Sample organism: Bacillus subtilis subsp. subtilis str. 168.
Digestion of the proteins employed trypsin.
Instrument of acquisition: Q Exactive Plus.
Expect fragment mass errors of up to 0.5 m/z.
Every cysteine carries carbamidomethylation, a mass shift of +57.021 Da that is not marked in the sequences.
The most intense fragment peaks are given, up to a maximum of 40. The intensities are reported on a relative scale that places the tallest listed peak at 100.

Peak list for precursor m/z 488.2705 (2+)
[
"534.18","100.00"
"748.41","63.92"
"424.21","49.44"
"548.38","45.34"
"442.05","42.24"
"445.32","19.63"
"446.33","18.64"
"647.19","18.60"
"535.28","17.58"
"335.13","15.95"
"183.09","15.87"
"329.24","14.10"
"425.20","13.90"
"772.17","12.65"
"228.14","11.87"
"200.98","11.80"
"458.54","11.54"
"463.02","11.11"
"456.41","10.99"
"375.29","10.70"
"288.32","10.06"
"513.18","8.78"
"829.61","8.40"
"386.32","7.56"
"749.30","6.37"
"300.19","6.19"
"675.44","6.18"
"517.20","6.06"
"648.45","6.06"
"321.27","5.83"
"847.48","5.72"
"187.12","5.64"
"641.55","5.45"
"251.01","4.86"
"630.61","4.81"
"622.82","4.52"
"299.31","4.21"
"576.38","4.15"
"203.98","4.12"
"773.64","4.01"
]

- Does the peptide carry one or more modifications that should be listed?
  Nope.

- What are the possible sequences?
  GAVTIAQMGK
How sure: very high

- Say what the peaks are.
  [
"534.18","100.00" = y(5)
"748.41","63.92" = y(7)
"424.21","49.44" = y(8) 2+ or b(5)-H2O
"548.38","45.34" = ?
"442.05","42.24" = b(5)
"445.32","19.63" = ?
"446.33","18.64" = ?
"647.19","18.60" = y(6)
"535.28","17.58" = y(5) M+1
"335.13","15.95" = y(3)
"183.09","15.87" = ?
"329.24","14.10" = b(4)
"425.20","13.90" = ?
"772.17","12.65" = b(8)
"228.14","11.87" = b(3)
"200.98","11.80" = ?
"458.54","11.54" = ?
"463.02","11.11" = y(4)
"456.41","10.99" = ?
"375.29","10.70" = ?
"288.32","10.06" = ?
"513.18","8.78" = b(6)
"829.61","8.40" = ?
"386.32","7.56" = ?
"749.30","6.37" = y(7) M+1
"300.19","6.19" = ?
"675.44","6.18" = ?
"517.20","6.06" = y(5)-NH3
"648.45","6.06" = ?
"321.27","5.83" = ?
"847.48","5.72" = y(8)
"187.12","5.64" = y(2)-NH3
"641.55","5.45" = ?
"251.01","4.86" = ?
"630.61","4.81" = ?
"622.82","4.52" = ?
"299.31","4.21" = ?
"576.38","4.15" = ?
"203.98","4.12" = y(2)
"773.64","4.01" = ?
]

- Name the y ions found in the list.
  y2, y3, y4, y5, y6, y7 and y8.

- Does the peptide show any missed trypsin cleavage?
  Missed sites: 0.

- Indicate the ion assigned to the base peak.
  The peak at m/z 534.18 is the ion y(5), which here means the last 5 residues (AQMGK), charge 1+.

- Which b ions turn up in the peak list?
  b3, b4, b5, b6 and b8.